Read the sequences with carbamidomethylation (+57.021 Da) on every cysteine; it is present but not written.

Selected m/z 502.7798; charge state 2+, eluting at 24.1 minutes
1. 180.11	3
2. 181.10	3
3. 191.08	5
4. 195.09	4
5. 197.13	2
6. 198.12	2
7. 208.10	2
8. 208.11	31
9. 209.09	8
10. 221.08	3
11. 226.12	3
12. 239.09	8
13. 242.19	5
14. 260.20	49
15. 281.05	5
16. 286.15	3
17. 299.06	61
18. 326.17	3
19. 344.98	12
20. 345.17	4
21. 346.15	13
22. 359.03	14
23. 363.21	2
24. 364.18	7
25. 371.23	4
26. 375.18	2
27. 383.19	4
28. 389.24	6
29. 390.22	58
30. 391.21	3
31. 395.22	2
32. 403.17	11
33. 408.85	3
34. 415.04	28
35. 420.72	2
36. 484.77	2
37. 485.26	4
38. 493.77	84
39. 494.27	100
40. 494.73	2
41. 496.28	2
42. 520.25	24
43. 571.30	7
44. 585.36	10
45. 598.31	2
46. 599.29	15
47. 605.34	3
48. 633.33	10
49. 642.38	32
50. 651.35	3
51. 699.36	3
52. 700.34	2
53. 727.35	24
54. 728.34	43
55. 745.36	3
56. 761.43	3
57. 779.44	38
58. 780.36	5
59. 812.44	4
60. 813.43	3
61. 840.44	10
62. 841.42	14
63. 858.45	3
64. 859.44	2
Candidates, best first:
- QPHGPVELK: 99%
Modified residues: none
Mass error: -0.0 ppm
Matched intensity: 72%
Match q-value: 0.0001
Organism: Chaetomium thermophilum
Neutral mass: 1003.545 Da
Peak labels: 195.09 [internal HG], 197.13 [internal PV], 198.12 [a2+], 208.11 [b2-H2O+], 209.09 [b2-NH3+], 226.12 [b2+], 242.19 [y2-H2O+], 260.20 [y2+], 326.17 [internal PVE], 345.17 [b3-H2O+], 346.15 [b3-NH3+], 364.18 [b7-H2O++], 371.23 [y3-H2O+], 383.19 [internal GPVE], 389.24 [y3+], 390.22 [y7++], 391.21 [internal HGPV], 403.17 [b4-NH3+], 420.72 [b8-H2O++], 493.77 [precursor-H2O++], 494.27 [precursor-NH3++], 585.36 [y5+], 598.31 [b6-H2O+], 599.29 [b6-NH3+], 642.38 [y6+], 727.35 [b7-H2O+], 728.34 [b7-NH3+], 745.36 [b7+], 761.43 [y7-H2O+], 779.44 [y7+], 840.44 [b8-H2O+], 841.42 [b8-NH3+], 858.45 [b8+]

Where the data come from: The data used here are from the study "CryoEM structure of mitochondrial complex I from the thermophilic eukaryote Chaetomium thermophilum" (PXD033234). Sample organism: Thermochaetoides thermophila. Recorded for this sample: material: purified mitochondrial complex I. Enzyme: trypsin. Instrument and fragmentation method: Orbitrap Fusion Lumos, HCD.